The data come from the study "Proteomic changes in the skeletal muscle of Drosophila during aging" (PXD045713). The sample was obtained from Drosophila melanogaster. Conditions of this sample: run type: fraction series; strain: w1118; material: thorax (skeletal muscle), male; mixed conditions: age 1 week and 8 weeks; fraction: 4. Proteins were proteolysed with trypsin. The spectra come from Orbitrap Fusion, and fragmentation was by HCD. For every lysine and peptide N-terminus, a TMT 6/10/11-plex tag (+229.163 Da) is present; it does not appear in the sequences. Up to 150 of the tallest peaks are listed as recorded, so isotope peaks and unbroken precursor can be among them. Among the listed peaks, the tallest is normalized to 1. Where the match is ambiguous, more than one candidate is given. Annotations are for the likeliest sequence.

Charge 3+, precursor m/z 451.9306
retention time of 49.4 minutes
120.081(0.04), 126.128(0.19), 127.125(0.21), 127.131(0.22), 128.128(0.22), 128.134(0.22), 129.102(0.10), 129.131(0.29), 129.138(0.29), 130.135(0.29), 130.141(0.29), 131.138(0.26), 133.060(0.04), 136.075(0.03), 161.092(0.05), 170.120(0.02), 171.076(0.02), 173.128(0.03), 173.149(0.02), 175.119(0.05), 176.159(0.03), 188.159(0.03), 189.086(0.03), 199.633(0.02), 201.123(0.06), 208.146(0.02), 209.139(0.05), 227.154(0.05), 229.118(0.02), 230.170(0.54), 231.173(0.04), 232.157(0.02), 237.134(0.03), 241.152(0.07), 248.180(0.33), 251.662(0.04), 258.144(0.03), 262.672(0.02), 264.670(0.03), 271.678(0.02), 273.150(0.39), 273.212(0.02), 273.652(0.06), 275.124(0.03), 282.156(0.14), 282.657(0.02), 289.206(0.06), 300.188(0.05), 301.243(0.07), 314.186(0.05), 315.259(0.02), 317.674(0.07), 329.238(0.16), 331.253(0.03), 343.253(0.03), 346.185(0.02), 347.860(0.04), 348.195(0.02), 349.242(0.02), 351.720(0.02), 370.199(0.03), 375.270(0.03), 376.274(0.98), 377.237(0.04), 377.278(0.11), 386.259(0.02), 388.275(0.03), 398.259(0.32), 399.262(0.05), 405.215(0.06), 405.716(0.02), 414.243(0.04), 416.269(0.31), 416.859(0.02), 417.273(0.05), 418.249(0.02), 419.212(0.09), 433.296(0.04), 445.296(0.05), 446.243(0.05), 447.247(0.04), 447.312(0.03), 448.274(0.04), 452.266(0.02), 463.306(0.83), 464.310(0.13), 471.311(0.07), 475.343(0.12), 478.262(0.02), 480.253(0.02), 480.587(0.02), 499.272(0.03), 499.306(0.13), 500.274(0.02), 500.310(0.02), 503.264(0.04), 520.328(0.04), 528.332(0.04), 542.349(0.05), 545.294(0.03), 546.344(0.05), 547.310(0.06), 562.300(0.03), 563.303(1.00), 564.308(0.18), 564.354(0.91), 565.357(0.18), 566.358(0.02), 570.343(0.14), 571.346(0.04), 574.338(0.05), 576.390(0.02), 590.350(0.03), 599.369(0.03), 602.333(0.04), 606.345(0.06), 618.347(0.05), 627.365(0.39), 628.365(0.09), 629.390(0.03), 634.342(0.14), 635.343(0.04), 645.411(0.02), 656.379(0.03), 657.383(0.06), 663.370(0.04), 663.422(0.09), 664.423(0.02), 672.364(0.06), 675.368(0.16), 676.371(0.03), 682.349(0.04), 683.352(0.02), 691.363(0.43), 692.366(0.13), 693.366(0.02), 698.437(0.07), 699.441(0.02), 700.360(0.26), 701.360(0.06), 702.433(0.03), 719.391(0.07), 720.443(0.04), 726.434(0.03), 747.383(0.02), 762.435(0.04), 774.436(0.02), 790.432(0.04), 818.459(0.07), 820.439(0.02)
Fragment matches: 376.274: y1 +K, 463.306: y2 +S, 232.157: y2^2+, 564.354: y3 +T, 663.422: y4 +V, 720.443: y5 +G, 329.238: b1 +V, 416.269: b2 +S, 563.303: b3 +M(ox), 634.342: b4 +A, 691.363: b5 +G, 790.432: b6 +V, 445.296: y2-H2O, 546.344: y3-H2O, 645.411: y4-H2O, 702.433: y5-H2O, 351.720: y5-H2O^2+, 398.259: b2-H2O, 499.306: b3-CH4SO, 545.294: b3-H2O, 570.343: b4-CH4SO, 627.365: b5-CH4SO, 726.434: b6-CH4SO, 301.243: a1, 388.275: a2, 606.345: a4, 663.370: a5, 762.435: a6, 161.092: int. TS-CO, 171.076: int. TS-H2O, 173.128: int. VT-CO, 189.086: int. TS, 201.123: int. VT, 258.144: int. GVT, 230.170: cleaved tag, 126.128: reporter, 127.125: reporter, 127.131: reporter, 128.128: reporter, 128.134: reporter, 129.131: reporter, 129.138: reporter, 130.135: reporter, 130.141: reporter, 131.138: reporter, 231.173: cleaved tag iso1, 377.278: y1 iso1, 399.262: b2-H2O iso1, 417.273: b2 iso1, 464.310: y2 iso1, 500.310: b3-CH4SO iso1, 564.308: b3 iso1, 565.357: y3 iso1, 566.358: y3 iso2, 571.346: b4-CH4SO iso1, 628.365: b5-CH4SO iso1, 635.343: b4 iso1, 664.423: y4 iso1, 692.366: b5 iso1, 693.366: b5 iso2
Best match: VSM(ox)AGVTSK
Confidence: 99%
Modifications: oxidation on M3; Precursor error: -2.9 ppm; Intensity explained: 70%; Bond coverage: 8 of 8; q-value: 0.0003; Order taken from the database: none